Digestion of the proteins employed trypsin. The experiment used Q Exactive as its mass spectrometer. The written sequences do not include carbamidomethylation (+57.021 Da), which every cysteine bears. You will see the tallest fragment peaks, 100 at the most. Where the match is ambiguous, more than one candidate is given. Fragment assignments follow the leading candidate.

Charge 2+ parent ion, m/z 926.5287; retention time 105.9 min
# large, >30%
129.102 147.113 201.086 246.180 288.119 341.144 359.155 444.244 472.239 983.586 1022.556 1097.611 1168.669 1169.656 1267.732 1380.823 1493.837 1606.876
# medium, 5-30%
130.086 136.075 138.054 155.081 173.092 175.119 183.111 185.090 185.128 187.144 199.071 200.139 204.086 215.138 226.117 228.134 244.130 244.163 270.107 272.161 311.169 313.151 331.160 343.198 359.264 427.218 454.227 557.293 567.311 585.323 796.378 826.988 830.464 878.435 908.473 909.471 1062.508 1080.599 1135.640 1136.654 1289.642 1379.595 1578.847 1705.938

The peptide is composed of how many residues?
Peptide length = 17 residues.

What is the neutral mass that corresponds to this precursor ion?
Subtract 1.00728 from the m/z and multiply the result by 2: 1851.043 Da.

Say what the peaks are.
y_1 = 147.113, y_2 = 246.180, y_3 = 359.264, y_8 = 983.586, y_10 = 1168.669, y_11 = 1267.732, y_12 = 1380.823, b_2 = 201.086, b_3 = 288.119, b_4 = 359.155, b_5 = 472.239, b_6 = 585.323, b_15 = 1606.876, b_16 = 1705.938, y_1-18 = 129.102, y_1-17 = 130.086, y_9-17 = 1080.599, b_3-18 = 270.107, b_4-18 = 341.144, b_5-18 = 454.227, b_6-18 = 567.311, a_2 = 173.092, a_4 = 331.160, a_5 = 444.244, int(AI) = 185.128, int(SAI) = 272.161

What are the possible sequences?
AESAIIVANPREEIIVK - confident, 99%

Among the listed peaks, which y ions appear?
y1, y2, y3, y8, y10, y11 and y12.

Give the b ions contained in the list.
b2, b3, b4, b5, b6, b15 and b16.

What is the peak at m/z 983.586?
mz=983.586; ion=y_8; description=the last 8 residues (PREEIIVK), charge 1+